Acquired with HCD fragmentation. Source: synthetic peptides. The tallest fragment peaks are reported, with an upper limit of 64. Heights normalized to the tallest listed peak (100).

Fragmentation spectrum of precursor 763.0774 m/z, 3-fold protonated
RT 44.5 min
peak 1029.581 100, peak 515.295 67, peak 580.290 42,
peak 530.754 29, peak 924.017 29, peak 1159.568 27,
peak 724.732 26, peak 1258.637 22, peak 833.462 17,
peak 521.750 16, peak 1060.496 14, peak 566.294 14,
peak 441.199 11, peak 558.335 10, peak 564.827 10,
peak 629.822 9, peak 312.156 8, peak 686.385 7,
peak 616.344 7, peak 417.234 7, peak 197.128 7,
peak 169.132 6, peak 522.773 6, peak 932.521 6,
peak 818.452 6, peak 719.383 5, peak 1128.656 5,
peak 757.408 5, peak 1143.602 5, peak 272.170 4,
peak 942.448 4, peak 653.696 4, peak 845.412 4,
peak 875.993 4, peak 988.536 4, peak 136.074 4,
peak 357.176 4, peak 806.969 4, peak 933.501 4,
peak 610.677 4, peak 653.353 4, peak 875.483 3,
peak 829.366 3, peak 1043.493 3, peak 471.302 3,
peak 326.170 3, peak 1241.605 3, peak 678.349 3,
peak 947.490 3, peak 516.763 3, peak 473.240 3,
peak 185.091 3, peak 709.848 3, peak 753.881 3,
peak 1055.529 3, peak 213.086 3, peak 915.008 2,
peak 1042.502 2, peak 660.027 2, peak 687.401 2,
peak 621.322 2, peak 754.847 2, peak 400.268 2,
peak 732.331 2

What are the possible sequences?
DPVEPHGISQVVPVFQSAKPR
Confidence: 99%

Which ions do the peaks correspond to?
169.132 -> internal PV-CO, 185.091 -> a2, 197.128 -> internal PV, 213.086 -> b2, 272.170 -> y2, 312.156 -> b3, 326.170 -> internal PVE, 400.268 -> y3, 417.234 -> y7^2, 441.199 -> b4, 471.302 -> y4, 515.295 -> y9^2, 521.750 -> b10-H2O^2, 530.754 -> b10^2, 558.335 -> y5, 564.827 -> y10^2, 580.290 -> b11^2, 629.822 -> b12^2, 678.349 -> b13^2, 686.385 -> y6, 724.732 -> y20^3, 732.331 -> b7, 757.408 -> parent-NH3^3, 806.969 -> y15^2, 833.462 -> y7, 845.412 -> b8, 875.483 -> y16^2, 915.008 -> y17-H2O^2, 924.017 -> y17^2, 932.521 -> y8, 988.536 -> y18^2, 1029.581 -> y9, 1042.502 -> b10-H2O, 1060.496 -> b10, 1128.656 -> y10, 1159.568 -> b11, 1241.605 -> b12-NH3, 1258.637 -> b12